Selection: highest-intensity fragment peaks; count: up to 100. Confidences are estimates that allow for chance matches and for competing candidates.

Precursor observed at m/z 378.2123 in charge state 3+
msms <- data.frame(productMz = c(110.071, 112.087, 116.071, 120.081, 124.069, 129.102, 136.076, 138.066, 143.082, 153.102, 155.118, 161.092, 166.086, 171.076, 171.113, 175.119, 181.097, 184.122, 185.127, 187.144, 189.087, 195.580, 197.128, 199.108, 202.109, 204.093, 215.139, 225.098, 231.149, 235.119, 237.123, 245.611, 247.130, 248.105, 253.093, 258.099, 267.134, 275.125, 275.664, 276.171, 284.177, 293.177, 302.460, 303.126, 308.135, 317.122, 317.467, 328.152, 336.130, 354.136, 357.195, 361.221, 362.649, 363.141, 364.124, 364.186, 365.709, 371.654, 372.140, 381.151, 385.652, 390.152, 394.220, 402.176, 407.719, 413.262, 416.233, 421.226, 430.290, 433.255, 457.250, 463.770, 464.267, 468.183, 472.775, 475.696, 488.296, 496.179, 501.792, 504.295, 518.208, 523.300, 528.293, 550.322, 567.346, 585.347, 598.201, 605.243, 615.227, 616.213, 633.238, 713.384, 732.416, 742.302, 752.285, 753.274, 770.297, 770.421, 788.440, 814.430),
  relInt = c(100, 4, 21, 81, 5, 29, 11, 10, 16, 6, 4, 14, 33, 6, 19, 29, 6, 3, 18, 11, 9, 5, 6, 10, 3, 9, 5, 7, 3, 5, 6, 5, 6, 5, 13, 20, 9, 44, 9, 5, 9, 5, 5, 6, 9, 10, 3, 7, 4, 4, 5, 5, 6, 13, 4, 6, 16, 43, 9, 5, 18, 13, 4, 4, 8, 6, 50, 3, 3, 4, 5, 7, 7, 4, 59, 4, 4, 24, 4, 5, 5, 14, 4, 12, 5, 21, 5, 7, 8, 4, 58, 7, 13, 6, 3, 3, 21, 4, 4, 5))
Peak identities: 110.071 = imm(H), 112.087 = imm(R-NH3), 136.076 = imm(Y), 161.092 = a2, 171.076 = b2-H2O, 175.119 = y1, 189.087 = b2, 275.664 = y4-NH3++, 284.177 = y4++, 357.195 = y5-NH3++, 365.709 = y5++, 402.176 = int. TYH, 407.719 = y6-NH3++, 413.262 = y3-NH3, 416.233 = y6++, 430.290 = y3, 463.770 = y7-H2O++, 464.267 = y7-H2O++ 13C, 472.775 = y7++, 523.300 = y8++, 550.322 = y4-NH3, 567.346 = y4, 713.384 = y5-NH3, 814.430 = y6-NH3
Candidate: STLTYHVRR
ID confidence: firm, 99%
Formula: C49H81N17O14
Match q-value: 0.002
Species: Homo sapiens

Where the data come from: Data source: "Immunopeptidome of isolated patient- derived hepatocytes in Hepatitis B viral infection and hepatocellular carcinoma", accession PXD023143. Species of origin: Homo sapiens. No enzymatic digestion preceded the measurement of these peptides. Instrument: Orbitrap Fusion Lumos; fragmentation: HCD.